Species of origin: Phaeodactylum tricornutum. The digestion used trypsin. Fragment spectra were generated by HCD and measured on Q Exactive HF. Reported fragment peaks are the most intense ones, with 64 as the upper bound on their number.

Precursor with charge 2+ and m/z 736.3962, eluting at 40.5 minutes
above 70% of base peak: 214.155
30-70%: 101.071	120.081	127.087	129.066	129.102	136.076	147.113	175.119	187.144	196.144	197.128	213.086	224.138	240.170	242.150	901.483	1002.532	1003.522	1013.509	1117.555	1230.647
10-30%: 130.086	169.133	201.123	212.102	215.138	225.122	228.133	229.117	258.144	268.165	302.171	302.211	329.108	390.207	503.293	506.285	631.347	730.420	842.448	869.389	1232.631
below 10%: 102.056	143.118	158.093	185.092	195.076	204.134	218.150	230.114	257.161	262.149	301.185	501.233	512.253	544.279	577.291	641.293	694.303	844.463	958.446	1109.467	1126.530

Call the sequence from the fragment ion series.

Precursor record: m/z 736.3962 | charge 2+ | neutral mass 1470.778 Da.

The y ladder begins at 19.018 (water plus a proton) and is read from the C-terminus:
y1 175.119: +156.101 = R
y2 262.149: +87.030 = S
y3 390.207: +128.058 = Q
y4 503.293: +113.086 = L/I
y5 631.347: +128.054 = Q
y6 730.420: +99.073 = V
y7 844.463: +114.043 = N
y8 901.483: +57.020 = G
y9 1002.532: +101.049 = T
y10 1117.555: +115.023 = D
y11 1230.647: +113.092 = L/I
Spacing between the final y ion and MH+: 241.14 = a gap that may be L/I + Q (this step gives no order)

Reading, N- to C-terminus: [gap 241.14]LDTGNVQLQSR (unresolved stretches are given as masses). L stands for leucine or isoleucine, which have the same mass.

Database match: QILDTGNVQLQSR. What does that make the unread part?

QI weighs 241.143, for the gap of 241.14.
The peptide's calculated mass is 1470.779 Da.

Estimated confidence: very strong, 99%
Annotation: 101.071: a1; 158.093: y1-17; 175.119: y1; 214.155: a2; 224.138: b2-18; 225.122: b2-17; 242.150: b2; 262.149: y2; 390.207: y3; 503.293: y4; 631.347: y5; 730.420: y6; 844.463: y7; 901.483: y8; 1002.532: y9; 1117.555: y10; 1230.647: y11